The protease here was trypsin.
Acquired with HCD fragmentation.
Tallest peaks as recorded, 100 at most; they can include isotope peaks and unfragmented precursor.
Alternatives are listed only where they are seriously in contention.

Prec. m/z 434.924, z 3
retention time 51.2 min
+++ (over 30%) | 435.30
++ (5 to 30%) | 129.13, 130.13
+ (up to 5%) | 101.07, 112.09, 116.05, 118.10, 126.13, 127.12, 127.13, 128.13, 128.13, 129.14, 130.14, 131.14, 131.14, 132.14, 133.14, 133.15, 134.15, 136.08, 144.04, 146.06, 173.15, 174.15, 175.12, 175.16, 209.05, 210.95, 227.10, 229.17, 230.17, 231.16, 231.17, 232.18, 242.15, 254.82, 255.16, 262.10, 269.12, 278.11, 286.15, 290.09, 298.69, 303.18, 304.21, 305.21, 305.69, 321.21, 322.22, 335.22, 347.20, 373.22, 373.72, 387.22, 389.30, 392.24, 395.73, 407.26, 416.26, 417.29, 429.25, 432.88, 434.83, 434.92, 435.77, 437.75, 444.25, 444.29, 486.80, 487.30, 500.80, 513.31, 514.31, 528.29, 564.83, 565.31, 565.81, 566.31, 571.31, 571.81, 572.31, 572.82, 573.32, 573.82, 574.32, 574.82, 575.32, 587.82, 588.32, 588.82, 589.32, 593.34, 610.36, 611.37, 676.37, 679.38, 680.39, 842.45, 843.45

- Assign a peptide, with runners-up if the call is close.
  (tmtpro)-RYS(-h2o)PPIQR
Est. probability: 0.90
Other candidates: none found

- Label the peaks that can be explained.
  101.07 = immonium Q | 112.09 = immonium R-NH3 | 126.13 = tag reporter | 127.12 = tag reporter | 127.13 = tag reporter | 128.13 = tag reporter | 128.13 = tag reporter | 129.13 = tag reporter | 129.14 = tag reporter | 130.13 = tag reporter | 130.14 = tag reporter | 131.14 = tag reporter | 131.14 = tag reporter | 132.14 = tag reporter | 133.14 = tag reporter | 133.15 = tag reporter | 134.15 = tag reporter | 136.08 = immonium Y | 175.12 = y1 | 231.16 = b1 2+ | 286.15 = y2-NH3 | 303.18 = y2 | 305.21 = tag ion | 305.69 = y5 2+ | 347.20 = b3 2+ | 387.22 = b4-NH3 2+ | 395.73 = b4 2+ | 416.26 = y3 | 429.25 = precursor-NH3 3+ | 434.92 = precursor 3+ | 444.25 = b5 2+ | 500.80 = b6 2+ | 513.31 = y4 | 514.31 = y4 isotope | 564.83 = b7 2+ | 593.34 = y5-NH3 | 610.36 = y5 | 611.37 = y5 isotope | 676.37 = b3-NH3 | 679.38 = y6 | 680.39 = y6 isotope | 842.45 = y7 | 843.45 = y7 isotope

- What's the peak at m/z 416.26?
  Peak at m/z 416.26, assigned y3: the last 3 residues (IQR), charge 1+.